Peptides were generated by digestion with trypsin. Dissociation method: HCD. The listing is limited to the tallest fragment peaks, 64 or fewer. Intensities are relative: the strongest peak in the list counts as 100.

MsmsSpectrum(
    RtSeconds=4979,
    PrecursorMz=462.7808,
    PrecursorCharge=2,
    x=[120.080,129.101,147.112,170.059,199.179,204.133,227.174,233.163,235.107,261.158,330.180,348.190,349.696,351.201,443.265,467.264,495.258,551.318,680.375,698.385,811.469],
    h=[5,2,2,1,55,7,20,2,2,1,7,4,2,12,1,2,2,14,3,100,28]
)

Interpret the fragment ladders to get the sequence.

From precursor m/z 462.7808 and charge 2+, the neutral mass comes to 923.547 Da.

y series, read from the C-terminus, beginning at water plus a proton (19.018):
y1 147.112: +128.094 = K
y2 204.133: +57.021 = G
y3 351.201: +147.068 = F
y5 551.318: +200.117 = a gap consistent with L/I + S, or T + V
y6 698.385: +147.067 = F
y7 811.469: +113.084 = L/I
Going from the last y ion to the whole peptide (MH+): 113.09 = L/I

These singly charged ions give only part of the sequence: LLF<200.117>FGK. L stands for leucine or isoleucine, which have the same mass.

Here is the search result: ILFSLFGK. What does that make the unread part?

200.117 Da is SL, whose residues add up to 200.116.
Whole peptide: calculated 923.548 Da, measured 923.547.

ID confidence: 99%
Assigned peaks: 120.080 imm. F; 129.101 y1-H2O; 147.112 y1; 199.179 a2; 204.133 y2; 227.174 b2; 233.163 LF-CO internal; 235.107 FS internal; 261.158 LF internal; 330.180 LFS-H2O internal; 348.190 LFS internal; 349.696 y6 2+; 351.201 y3; 443.265 b4-H2O; 495.258 FSLF internal; 551.318 y5; 680.375 y6-H2O; 698.385 y6; 811.469 y7